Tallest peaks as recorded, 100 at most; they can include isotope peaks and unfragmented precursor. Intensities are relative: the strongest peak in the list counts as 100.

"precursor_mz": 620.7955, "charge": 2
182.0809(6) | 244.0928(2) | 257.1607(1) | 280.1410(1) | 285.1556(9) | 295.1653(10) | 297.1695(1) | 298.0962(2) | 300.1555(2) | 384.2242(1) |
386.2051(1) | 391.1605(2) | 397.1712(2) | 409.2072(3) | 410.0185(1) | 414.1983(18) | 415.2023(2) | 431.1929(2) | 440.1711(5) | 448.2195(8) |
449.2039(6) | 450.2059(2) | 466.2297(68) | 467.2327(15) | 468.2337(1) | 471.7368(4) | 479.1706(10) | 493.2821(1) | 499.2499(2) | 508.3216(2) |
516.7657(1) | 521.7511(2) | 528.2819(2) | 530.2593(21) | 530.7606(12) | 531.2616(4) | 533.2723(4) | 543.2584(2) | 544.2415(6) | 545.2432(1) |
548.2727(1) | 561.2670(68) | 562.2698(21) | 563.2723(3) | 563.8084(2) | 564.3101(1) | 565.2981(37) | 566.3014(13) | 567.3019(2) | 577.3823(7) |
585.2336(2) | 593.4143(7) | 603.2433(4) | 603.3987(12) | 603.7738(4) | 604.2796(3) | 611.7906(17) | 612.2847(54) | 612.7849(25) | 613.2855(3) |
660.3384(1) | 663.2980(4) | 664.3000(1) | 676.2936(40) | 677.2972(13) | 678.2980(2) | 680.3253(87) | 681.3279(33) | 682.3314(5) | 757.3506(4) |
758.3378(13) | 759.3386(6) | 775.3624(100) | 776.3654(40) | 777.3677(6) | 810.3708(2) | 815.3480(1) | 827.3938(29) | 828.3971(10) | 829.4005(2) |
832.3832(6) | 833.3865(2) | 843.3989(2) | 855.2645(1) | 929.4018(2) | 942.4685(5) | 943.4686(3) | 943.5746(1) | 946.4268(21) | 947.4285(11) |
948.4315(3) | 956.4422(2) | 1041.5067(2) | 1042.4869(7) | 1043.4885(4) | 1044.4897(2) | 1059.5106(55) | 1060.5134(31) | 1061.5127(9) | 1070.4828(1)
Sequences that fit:
  AVNEFDVGNLY	almost certain
Calculated monoisotopic mass: 1239.5772 Da | Error: -0.6 ppm | Organism: Staphylococcus aureus | Specificity: one end was not made by the enzyme
Peak identities: y1 = 182.0809, internal NE = 244.0928, a3 = 257.1607, b3 = 285.1556, y2 = 295.1653, internal VGNL = 384.2242, a4 = 386.2051, internal NEF = 391.1605, b4-17 = 397.1712, y3 = 409.2072, b4 = 414.1983, b4 M+1 = 415.2023, y4-18 = 448.2195, y4-17 = 449.2039, y4-17 M+1 = 450.2059, y4 = 466.2297, y4 M+1 = 467.2327, y4 M+2 = 468.2337, a5 = 533.2723, b5-18 = 543.2584, b5-17 = 544.2415, b5-17 M+1 = 545.2432, y5-17 = 548.2727, b5 = 561.2670, b5 M+1 = 562.2698, b5 M+2 = 563.2723, y5 = 565.2981, y5 M+1 = 566.3014, y5 M+2 = 567.3019, prec-18^2 = 611.7906, prec-17^2 = 612.2847, prec-17^2 M+1 = 612.7849, prec-17^2 M+2 = 613.2855, y6-17 = 663.2980, y6-17 M+1 = 664.3000, b6 = 676.2936, b6 M+1 = 677.2972, b6 M+2 = 678.2980, y6 = 680.3253, y6 M+1 = 681.3279, y6 M+2 = 682.3314, b7-18 = 757.3506, b7-17 = 758.3378, b7-17 M+1 = 759.3386, b7 = 775.3624, b7 M+1 = 776.3654, b7 M+2 = 777.3677, y7-17 = 810.3708, y7 = 827.3938, y7 M+1 = 828.3971, y7 M+2 = 829.4005, b8 = 832.3832, b8 M+1 = 833.3865, b9-17 = 929.4018, b9 = 946.4268, b9 M+1 = 947.4285, b9 M+2 = 948.4315, y8 = 956.4422, b10-18 = 1041.5067, b10-17 = 1042.4869, b10-17 M+1 = 1043.4885, b10-17 M+2 = 1044.4897, b10 = 1059.5106, b10 M+1 = 1060.5134, b10 M+2 = 1061.5127, y9 = 1070.4828

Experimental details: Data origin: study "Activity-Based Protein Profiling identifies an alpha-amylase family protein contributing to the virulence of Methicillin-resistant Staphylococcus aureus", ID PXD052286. Source organism: Staphylococcus aureus. The peptides result from digestion with trypsin. The instrument in this experiment was LTQ Orbitrap; ions were fragmented by CID.